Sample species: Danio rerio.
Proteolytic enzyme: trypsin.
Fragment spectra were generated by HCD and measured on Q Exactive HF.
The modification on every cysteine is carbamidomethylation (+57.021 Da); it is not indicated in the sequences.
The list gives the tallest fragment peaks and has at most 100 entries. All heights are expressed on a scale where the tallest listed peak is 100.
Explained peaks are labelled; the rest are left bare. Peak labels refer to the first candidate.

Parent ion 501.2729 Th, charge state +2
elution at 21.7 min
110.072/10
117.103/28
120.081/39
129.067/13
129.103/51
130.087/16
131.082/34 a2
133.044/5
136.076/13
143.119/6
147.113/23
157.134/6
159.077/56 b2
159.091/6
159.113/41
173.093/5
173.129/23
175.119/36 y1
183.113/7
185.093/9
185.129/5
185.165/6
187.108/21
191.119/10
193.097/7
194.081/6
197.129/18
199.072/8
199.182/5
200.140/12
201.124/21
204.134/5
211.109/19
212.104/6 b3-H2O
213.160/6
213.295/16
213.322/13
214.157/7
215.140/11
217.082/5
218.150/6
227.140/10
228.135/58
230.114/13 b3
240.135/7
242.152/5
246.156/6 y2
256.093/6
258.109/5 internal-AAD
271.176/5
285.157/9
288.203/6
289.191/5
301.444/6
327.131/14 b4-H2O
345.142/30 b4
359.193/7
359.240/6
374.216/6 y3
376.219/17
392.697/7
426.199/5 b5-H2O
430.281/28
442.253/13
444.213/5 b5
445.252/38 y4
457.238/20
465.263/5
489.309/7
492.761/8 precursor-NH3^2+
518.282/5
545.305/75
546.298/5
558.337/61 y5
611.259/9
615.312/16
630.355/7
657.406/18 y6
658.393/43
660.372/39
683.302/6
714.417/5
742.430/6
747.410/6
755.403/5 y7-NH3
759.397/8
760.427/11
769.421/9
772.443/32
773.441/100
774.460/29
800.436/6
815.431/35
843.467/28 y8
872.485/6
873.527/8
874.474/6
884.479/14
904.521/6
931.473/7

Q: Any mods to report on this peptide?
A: No reportable modification.

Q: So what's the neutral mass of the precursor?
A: 1000.531 Da, which is the difference m/z − 1.00728 multiplied by 2.

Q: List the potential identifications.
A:
* SAADVIAQAR: 99%
Another precursor seems to contribute: AGTDIDAAIR [z=2] - b2 129.067, y2 288.203, y3 359.240, y4 430.281, y5 545.305, y6 658.393